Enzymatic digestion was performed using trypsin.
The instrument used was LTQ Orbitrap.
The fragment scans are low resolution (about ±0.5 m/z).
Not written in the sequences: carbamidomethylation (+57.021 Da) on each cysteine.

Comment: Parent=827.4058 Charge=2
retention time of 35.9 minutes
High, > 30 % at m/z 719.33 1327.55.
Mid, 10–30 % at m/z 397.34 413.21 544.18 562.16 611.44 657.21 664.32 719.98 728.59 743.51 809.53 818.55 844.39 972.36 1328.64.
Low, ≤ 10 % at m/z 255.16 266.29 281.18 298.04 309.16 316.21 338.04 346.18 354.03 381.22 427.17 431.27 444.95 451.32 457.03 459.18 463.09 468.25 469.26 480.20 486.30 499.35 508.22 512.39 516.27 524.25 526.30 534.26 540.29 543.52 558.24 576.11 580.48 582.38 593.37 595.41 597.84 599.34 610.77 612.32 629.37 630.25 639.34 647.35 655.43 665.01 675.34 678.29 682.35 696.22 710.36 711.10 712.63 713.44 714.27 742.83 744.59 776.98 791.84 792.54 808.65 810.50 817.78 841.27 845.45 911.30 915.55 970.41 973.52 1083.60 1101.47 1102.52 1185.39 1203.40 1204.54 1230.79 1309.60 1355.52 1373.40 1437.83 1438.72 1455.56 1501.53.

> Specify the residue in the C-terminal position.
Lysine (K)

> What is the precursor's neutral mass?
A neutral mass of 1652.797 Da follows from (m/z − 1.00728) × 2.

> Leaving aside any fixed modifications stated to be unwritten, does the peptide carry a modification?
Affirmative: a heavy SILAC label on K15.

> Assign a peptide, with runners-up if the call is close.
1. TPQPEEGATYEGIQK(+6) [very high]

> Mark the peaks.
281.18 -> y2, 451.32 -> y4, 743.51 -> y6, 844.39 -> y7, 915.55 -> y8, 972.36 -> y9, 1101.47 -> y10, 1327.55 -> y12, 1455.56 -> y13, 728.59 -> y13^2+, 682.35 -> b6, 911.30 -> b9, 1203.40 -> b11, 1501.53 -> b14, 562.16 -> y5-H2O, 1083.60 -> y10-H2O, 1309.60 -> y12-H2O, 719.33 -> y13-H2O^2+, 1185.39 -> b11-H2O, 1355.52 -> b13-H2O, 664.32 -> b6-H2O or y12^2+, 818.55 -> precursor-H2O^2+, 744.59 -> y6 M+1, 845.45 -> y7 M+1, 973.52 -> y9 M+1, 1102.52 -> y10 M+1, 1204.54 -> b11 M+1, 1328.64 -> y12 M+1

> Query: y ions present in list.
y2, y4, y6, y7, y8, y9, y10, y12 and y13.

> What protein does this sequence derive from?
Mitochondrial 10-formyltetrahydrofolate dehydrogenase (Aldh1l2, Q8K009), residues 213 to 227.

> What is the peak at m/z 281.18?
m/z 281.18, ion y2, the last 2 residues (QK), charge 1+.

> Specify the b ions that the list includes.
b6, b9, b11 and b14.